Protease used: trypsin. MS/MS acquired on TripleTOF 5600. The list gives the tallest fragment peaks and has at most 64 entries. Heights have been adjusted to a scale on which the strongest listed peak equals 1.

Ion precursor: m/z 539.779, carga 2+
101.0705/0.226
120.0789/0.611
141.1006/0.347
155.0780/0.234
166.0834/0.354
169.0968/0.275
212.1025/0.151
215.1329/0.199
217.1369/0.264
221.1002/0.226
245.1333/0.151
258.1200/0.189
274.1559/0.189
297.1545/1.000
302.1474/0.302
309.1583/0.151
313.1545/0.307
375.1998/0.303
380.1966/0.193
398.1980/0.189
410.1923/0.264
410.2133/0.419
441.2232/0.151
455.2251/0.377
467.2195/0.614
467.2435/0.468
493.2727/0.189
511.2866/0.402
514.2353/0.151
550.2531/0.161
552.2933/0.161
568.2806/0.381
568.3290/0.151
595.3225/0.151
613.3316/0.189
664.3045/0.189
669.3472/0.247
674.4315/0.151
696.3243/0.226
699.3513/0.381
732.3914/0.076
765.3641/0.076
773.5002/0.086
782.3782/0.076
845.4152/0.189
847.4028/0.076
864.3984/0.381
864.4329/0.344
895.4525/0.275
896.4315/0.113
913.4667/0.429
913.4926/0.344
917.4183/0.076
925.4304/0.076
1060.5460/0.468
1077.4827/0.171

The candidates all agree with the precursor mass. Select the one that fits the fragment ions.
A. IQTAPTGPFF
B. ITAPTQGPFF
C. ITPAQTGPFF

Answer: C
The b and y ions that match come to 8 for A, 9 for B and 11 for C.

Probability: 99%
Fragment matches:
immonium Q 101.07
immonium F 120.08
y(1) 166.08
b(2) 215.13
int(PAQ) 297.15
int(GPF) 302.15
y(2) 313.15
int(TPAQ) 398.20
y(3) 410.21
int(PAQTG) 455.23
y(4) 467.22
b(5)-H2O 493.27
b(5) 511.29
y(5)-H2O 550.25
y(5) 568.28
b(6)-NH3 595.32
b(7) 669.35
y(6) 696.32
y(8)-NH3 847.40
y(8) 864.43
b(9)-H2O 895.45
b(9)-NH3 896.43
b(9) 913.47